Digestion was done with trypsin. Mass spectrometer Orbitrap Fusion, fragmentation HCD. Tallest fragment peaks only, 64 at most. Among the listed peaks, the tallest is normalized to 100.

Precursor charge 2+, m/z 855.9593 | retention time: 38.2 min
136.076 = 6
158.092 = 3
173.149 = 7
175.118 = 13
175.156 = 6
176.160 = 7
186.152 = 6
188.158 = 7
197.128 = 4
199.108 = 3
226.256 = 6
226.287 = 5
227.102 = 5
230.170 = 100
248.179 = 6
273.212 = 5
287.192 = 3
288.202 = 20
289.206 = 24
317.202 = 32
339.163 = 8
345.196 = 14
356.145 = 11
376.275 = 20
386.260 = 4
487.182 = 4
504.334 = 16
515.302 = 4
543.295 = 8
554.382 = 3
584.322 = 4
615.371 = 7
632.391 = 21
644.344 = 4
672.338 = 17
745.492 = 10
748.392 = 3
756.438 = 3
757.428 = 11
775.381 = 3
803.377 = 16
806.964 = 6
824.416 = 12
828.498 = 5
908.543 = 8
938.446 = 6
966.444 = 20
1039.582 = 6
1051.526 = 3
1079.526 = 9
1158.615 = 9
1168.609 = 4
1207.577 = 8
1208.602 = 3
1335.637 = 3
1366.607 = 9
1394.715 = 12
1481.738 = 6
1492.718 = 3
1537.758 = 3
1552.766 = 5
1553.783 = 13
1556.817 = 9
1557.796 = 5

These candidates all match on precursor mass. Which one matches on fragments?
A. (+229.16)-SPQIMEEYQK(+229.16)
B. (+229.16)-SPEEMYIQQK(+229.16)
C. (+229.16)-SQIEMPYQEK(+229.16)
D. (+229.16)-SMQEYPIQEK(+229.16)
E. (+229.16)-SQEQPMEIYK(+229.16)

Option: B; peptide: (+229.16)-SPEEMYIQQK(+229.16).

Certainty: 99%
Ion assignments:
| m/z | ion |
|---|---|
| 376.275 | y1 |
| 504.334 | y2 |
| 632.391 | y3 |
| 908.543 | y5 |
| 1039.582 | y6 |
| 1168.609 | y7 |
| 1394.715 | y9 |
| 317.202 | b1 |
| 543.295 | b3 |
| 672.338 | b4 |
| 803.377 | b5 |
| 966.444 | b6 |
| 1079.526 | b7 |
| 1207.577 | b8 |
| 1335.637 | b9 |
| 615.371 | y3-NH3 |
| 289.206 | a1 |
| 386.260 | a2 |
| 515.302 | a3 |
| 644.344 | a4 |
| 775.381 | a5 |
| 938.446 | a6 |
| 1051.526 | a7 |
| 356.145 | int(PEE) |
| 487.182 | int(PEEM) |
| 136.076 | immonium Y |
| 230.170 | tag ion |